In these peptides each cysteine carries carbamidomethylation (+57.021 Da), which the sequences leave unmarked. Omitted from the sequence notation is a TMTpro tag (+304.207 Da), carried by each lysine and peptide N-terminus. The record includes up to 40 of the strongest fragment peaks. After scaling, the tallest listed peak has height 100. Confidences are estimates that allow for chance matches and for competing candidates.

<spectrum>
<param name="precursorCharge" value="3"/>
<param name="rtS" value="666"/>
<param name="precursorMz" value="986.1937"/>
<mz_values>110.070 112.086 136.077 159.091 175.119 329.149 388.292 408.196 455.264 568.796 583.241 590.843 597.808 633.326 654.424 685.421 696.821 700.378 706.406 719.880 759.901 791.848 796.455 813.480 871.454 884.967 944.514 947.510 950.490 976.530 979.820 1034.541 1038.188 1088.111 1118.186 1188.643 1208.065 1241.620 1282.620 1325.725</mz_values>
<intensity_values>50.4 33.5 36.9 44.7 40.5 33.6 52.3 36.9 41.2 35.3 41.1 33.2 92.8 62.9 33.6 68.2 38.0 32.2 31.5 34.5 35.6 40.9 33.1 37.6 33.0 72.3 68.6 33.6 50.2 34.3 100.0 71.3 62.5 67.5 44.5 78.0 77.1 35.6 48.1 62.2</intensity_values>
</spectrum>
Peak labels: [(110.070, "H immonium"), (136.077, "Y immonium"), (159.091, "W immonium"), (583.241, "int. VHWC"), (597.808, "b7++"), (633.326, "b8++"), (654.424, "b3"), (685.421, "y3"), (759.901, "b11++"), (796.455, "y4-NH3"), (813.480, "y4"), (884.967, "b13++"), (944.514, "y5"), (950.490, "b14++"), (1188.643, "y7"), (1325.725, "y8")]
Ranking:
1) LVHWCHGAPGVIHMLMQAYK - secure
Share of listed intensity explained: 44%
Bonds covered: 10 of 19
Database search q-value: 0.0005
Protein match: LanC-like protein 2 (LANCL2, Q9NS86)
Precursor neutral mass: 2955.559 Da

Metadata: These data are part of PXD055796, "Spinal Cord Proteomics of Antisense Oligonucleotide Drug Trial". Species of origin: Homo sapiens. Sample conditions: run type: fraction series; material: spinal cord tissue; extract: high-pH reversed-phase peptide fraction; fraction: 60. Protease for the digest: trypsin. The mass spectrometer used was Orbitrap Astral, with HCD as the fragmentation method.